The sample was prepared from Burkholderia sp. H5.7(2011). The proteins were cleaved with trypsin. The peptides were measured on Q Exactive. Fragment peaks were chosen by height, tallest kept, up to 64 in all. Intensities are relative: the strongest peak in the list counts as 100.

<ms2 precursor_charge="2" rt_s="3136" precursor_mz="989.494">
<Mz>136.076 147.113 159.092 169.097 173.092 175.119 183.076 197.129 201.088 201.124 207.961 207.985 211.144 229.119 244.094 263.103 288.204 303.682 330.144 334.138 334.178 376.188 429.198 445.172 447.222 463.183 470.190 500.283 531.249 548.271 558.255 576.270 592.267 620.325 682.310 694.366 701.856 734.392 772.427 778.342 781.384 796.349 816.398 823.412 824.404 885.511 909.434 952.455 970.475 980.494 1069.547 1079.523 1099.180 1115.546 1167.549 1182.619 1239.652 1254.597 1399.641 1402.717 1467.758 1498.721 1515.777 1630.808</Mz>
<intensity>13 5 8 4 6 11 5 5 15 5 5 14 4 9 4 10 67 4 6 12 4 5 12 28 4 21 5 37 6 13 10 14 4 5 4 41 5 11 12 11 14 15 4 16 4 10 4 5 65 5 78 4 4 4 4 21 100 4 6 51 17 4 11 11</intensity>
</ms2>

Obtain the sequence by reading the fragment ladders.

For precursor m/z 989.494 and charge 2+: neutral mass 1976.973 Da.

Take water plus a proton (19.018) as the start and read the y series from the C-terminus:
y1 175.119: +156.101 = R
y2 288.204: +113.085 = L/I
y4 500.283: +212.079 = possibly D + P (order not shown)
y6 694.366: +194.083 = possibly G + H (order not shown)
y7 823.412: +129.046 = E
y8 970.475: +147.063 = F
y9 1069.547: +99.072 = V
y10 1182.619: +113.072 = L/I
y11 1239.652: +57.033 = G
y12 1402.717: +163.065 = Y
y14 1630.808: +228.091 = possibly M + P, or N + N (order not shown)
Last y ion to whole peptide (MH+): 347.17 = unidentified residues

Reading from the N-terminal end, the b series starts at a proton (1.007):
b2 201.088: +200.081 = possibly A + E (order not shown)
b4 463.183: +262.095 = possibly D + F, or M + M (order not shown)
b5 576.270: +113.087 = L/I
b7 796.349: +220.079 = possibly G + Y (order not shown)
b8 909.434: +113.085 = L/I

Given the precursor mass, the b ion at 201.088 and the y ion at 1630.808 break bonds that are 147.09 apart: F
Given the precursor mass, the b ion at 463.183 and the y ion at 1630.808 break bonds that are 115.00 apart: D

Sequence with mass gaps: (200.081 Da)FDLYGLVFE(194.083 Da)(212.079 Da)LR. Read L as L or I.

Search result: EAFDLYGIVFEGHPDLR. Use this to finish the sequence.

EA accounts for the 200.081 gap (calc. 200.080).
GH accounts for the 194.083 gap (calc. 194.080).
PD accounts for the 212.079 gap (calc. 212.080).
Calculated mass 1976.963 Da; observed 1976.973 Da.

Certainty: 0.99
Marked peaks:
136.076  Y immonium
173.092  a(2)
175.119  y(1)
183.076  b(2)-H2O
201.088  b(2)
201.124  int DL-CO
229.119  int DL
263.103  int FD
288.204  y(2)
330.144  b(3)-H2O
334.138  int AFD
334.178  int LYG
376.188  int FDL
445.172  b(4)-H2O
447.222  int AFDL
463.183  b(4)
500.283  y(4)
548.271  a(5)
558.255  b(5)-H2O
576.270  b(5)
620.325  y(11)²⁺
694.366  y(6)
701.856  y(12)²⁺
778.342  b(7)-H2O
796.349  b(7)
823.412  y(7)
909.434  b(8)
952.455  y(8)-H2O
970.475  y(8)
980.494  p-H2O²⁺
1069.547  y(9)
1182.619  y(10)
1239.652  y(11)
1402.717  y(12)
1515.777  y(13)
1630.808  y(14)